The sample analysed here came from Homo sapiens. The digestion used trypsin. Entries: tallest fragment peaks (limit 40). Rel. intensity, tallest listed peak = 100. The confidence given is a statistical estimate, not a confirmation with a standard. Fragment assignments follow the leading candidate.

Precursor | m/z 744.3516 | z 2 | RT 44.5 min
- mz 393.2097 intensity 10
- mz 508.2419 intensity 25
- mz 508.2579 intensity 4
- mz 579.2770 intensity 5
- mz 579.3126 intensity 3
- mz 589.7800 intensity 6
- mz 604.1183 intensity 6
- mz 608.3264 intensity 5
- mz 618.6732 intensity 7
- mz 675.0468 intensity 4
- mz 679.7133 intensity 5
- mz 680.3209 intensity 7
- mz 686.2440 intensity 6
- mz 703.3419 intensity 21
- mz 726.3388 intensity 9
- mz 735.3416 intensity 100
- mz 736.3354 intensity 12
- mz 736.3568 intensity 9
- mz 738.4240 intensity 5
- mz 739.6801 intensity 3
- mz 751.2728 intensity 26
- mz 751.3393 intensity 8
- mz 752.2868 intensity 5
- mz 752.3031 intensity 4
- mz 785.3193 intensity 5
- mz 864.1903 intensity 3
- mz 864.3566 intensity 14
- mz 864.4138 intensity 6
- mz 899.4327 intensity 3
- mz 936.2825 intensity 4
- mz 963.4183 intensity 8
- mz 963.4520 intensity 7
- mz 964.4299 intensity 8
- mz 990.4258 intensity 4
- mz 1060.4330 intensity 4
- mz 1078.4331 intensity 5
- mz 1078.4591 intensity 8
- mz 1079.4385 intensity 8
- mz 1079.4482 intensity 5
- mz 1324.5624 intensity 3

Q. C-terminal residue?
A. Lysine, K.

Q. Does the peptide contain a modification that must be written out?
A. Yes. The peptide carries the following: phosphorylation on Y8 and oxidation on M11.

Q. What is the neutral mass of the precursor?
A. Neutral mass: 1486.689 Da; formula: (m/z − 1.00728) × 2.

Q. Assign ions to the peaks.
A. 393.2097 = y3; 508.2419 = y4; 751.2728 = y5; 864.3566 = y6; 963.4183 = y7; 1078.4591 = y8; 680.3209 = y11^2+; 899.4327 = y7-CH4SO; 1060.4330 = y8-H2O; 1324.5624 = b11-NH3; 735.3416 = prec-H2O^2+; 964.4299 = y7 13C

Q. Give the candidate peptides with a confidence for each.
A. QPALDVLY[+79.9663]DVM[+15.9949]K
Match confidence: almost certain, 99%

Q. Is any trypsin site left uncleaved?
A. Count: 0.

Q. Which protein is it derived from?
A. Eukaryotic translation initiation factor 3 subunit A (EIF3A, Q14152), residues 25 to 36.

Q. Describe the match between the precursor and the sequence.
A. The calculated value is m/z 744.3462, and the resulting error is +7.2 ppm.

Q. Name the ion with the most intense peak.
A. m/z 735.3416, ion prec-H2O^2+, the whole peptide after loss of water.